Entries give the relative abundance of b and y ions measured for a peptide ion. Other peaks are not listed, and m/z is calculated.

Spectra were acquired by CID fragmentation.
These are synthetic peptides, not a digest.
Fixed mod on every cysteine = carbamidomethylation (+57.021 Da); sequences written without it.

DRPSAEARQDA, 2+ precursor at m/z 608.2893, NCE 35
272.135 7 b2+
442.223 5 b8++
472.725 5 y9++
489.242 5 y4+
506.252 19 b9++
527.257 3 b5+
550.776 100 y10++
560.279 25 y5+
563.765 61 b10++
656.300 20 b6+
727.337 2 b7+
760.358 1 y7+
847.390 2 y8+
883.438 3 b8+
944.443 32 y9+

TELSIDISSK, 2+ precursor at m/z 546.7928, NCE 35
231.098 43 b2+
234.145 2 y2+
321.177 8 y3+
344.182 13 b3+
431.214 8 b4+
434.261 6 y4+
659.325 3 b6+
662.372 15 y6+
749.404 50 y7+
772.409 2 b7+
859.441 1 b8+
862.488 100 y8+

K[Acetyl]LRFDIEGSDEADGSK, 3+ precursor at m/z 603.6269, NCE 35
234.145 3 y2+
284.197 3 b2+
291.166 7 y3+
294.187 1 b4++
303.640 1 y6++
351.700 13 b5++
361.154 4 y7++
404.670 5 y8++
406.193 8 y4+
408.242 28 b6++
433.180 16 y9++
440.298 4 b3+
472.764 62 b7++
477.230 17 y5+
497.702 26 y10++
501.274 25 b8++
544.790 24 b9++
554.244 12 y11++
587.366 9 b4+
666.825 13 b11++
702.393 25 b5+
721.300 30 y7+
759.857 6 b13++
763.342 5 y14++
788.368 100 b14++
808.332 20 y8+
815.477 40 b6+
819.884 4 y15++
831.884 9 b15++
865.353 61 y9+
944.520 24 b7+
994.396 16 y10+
1001.541 5 b8+

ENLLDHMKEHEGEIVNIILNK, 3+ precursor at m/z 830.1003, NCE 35
244.093 3 b2+
261.156 7 y2+
357.177 7 b3+
357.729 2 y6++
374.240 14 y3+
407.263 2 y7++
470.261 2 b4+
487.324 9 y4+
555.766 1 b9++
585.288 4 b5+
600.408 5 y5+
621.359 1 y11++
624.296 16 b10++
688.817 25 b11++
689.888 24 y12++
714.451 21 y6+
717.328 8 b12++
722.347 7 b6+
754.409 7 y13++
781.849 15 b13++
813.519 37 y7+
818.457 100 y14++
838.391 2 b14++
853.387 6 b7+
883.977 17 y15++
887.925 9 b15++
926.603 19 y8+
944.947 12 b16++
952.507 51 y16++
981.482 4 b8+
1001.489 18 b17++
1010.020 33 y17++
1055.646 10 y9+
1058.031 51 b18++
1066.562 22 y18++
1110.525 4 b9+
1112.667 43 y10+
1114.573 45 b19++
1123.104 12 y19++
1171.594 14 b20++
1180.126 2 y20++
1241.710 19 y11+
1247.584 2 b10+
1376.626 1 b11+
1378.769 2 y12+

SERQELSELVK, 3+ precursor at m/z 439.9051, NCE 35
147.113 4 y1+
217.082 9 b2+
246.181 3 y2+
251.124 4 b4++
288.174 7 y5++
315.646 20 b5++
344.716 12 y6++
359.265 11 y3+
372.188 52 b6++
409.237 1 y7++
415.704 10 b7++
473.266 1 y8++
480.225 3 b8++
488.308 13 y4+
501.242 7 b4+
536.767 7 b9++
551.317 30 y9++
575.340 100 y5+
586.301 5 b10++
615.838 7 y10++
630.284 21 b5+
688.424 19 y6+
743.368 5 b6+
817.467 2 y7+
830.400 2 b7+

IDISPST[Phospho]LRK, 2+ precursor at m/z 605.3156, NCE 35
229.118 10 b2+
303.214 5 y2+
342.202 20 b3+
391.202 19 y6++
416.298 20 y3+
429.234 26 b4+
434.718 30 y7++
491.260 84 y8++
526.287 6 b5+
532.263 8 b9++
548.774 26 y9++
597.312 100 y4+
613.319 4 b6+
684.344 11 y5+
781.397 58 y6+
794.333 3 b7+
868.429 35 y7+
907.417 5 b8+
981.513 8 y8+
1063.518 12 b9+
1096.540 1 y9+

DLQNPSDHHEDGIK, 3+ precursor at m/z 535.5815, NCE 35
229.118 13 b2+
317.218 5 y3+
357.177 6 b3+
418.206 7 y7++
432.245 2 y4+
454.199 33 b8++
471.220 8 b4+
475.720 1 y8++
519.236 4 y9++
522.728 1 b9++
561.288 2 y5+
568.273 56 b5+
587.250 1 b10++
624.784 100 y11++
644.763 8 b11++
673.274 2 b12++
688.813 58 y12++
729.816 9 b13++
835.406 2 y7+

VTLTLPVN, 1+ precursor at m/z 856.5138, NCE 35
314.207 2 b3+
329.182 100 y3+
415.255 5 b4+
442.266 10 y4+
528.339 47 b5+
543.314 8 y5+
625.392 3 b6+
656.398 5 y6+
724.460 13 b7+

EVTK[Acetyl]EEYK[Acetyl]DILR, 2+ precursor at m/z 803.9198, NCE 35
288.203 18 y2+
330.166 1 b3+
401.287 100 y3+
425.245 2 y6++
500.271 18 b4+
516.314 91 y4+
546.266 3 b8++
554.288 2 y8++
603.780 3 b9++
629.314 14 b5+
639.340 11 y9++
660.322 11 b10++
686.420 19 y5+
689.864 32 y10++
716.864 1 b11++
739.398 91 y11++
758.357 12 b6+
849.483 21 y6+
921.420 4 b7+
978.525 26 y7+
1091.526 7 b8+
1107.568 29 y8+
1206.552 95 b9+
1277.674 3 y9+
1319.637 29 b10+
1378.721 2 y10+
1432.721 19 b11+
1477.790 3 y11+

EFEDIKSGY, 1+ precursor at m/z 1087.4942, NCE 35
326.135 2 y3+
406.161 4 b3+
454.230 78 y4+
521.188 33 b4+
567.314 68 y5+
634.272 96 b5+
682.341 25 y6+
762.367 14 b6+
811.383 16 y7+
849.399 100 b7+
906.420 86 b8+
958.452 25 y8+

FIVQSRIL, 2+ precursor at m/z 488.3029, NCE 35
245.186 10 y2+
261.160 49 b2+
358.227 23 y6++
360.228 16 b3+
366.214 21 b6++
401.287 10 y3+
414.769 3 y7++
422.756 35 b7++
575.319 3 b5+
616.378 44 y5+
715.446 100 y6+
731.420 28 b6+
828.530 3 y7+
844.504 14 b7+